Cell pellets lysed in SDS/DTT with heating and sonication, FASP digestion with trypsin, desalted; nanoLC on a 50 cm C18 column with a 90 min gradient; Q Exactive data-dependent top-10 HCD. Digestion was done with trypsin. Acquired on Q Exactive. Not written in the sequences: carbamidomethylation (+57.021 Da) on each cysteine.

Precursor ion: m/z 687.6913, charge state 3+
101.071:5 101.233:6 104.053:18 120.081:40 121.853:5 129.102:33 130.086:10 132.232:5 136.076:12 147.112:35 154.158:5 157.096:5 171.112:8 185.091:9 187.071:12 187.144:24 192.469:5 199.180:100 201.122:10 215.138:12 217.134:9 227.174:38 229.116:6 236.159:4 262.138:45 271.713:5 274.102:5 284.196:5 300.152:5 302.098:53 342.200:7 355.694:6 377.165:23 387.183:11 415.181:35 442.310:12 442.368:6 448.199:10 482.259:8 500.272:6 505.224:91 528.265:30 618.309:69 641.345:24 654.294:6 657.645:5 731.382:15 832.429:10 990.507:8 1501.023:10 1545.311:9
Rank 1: LIGEDIITTDGTTLLGADDK (firm, 99%)
Mods: none
Mass error: -0.2 ppm
Share of listed intensity explained: 78%
Cleavages seen: 13 of 19
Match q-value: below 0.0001
Source protein: Peptidase T (HMPREF9195_00208, A0AA87NU30)
Location: 120-139
Order not fixed by the main ion series: E4-D5, I7-D10, G11-T12
Assignments: 199.180 is a2 | 505.224 is y5 | 618.309 is y6 | 302.098 is int GED | 262.138 is y2 | 227.174 is b2 | 147.112 is y1 | 415.181 is int IGED | 129.102 is y1-H2O | 528.265 is b5 | 641.345 is b6 | 187.144 is int IT-CO | 377.165 is y3 | 731.382 is y7 | 215.138 is int IT | 187.071 is int GE | 832.429 is y8 | 448.199 is y4 | 130.086 is y1-NH3 | 201.122 is int DI-CO | 171.112 is int IG | 990.507 is y10 | 342.200 is int DII | 500.272 is a5 | 229.116 is int DI | 284.196 is b3 | 300.152 is int IGE | 274.102 is int TDG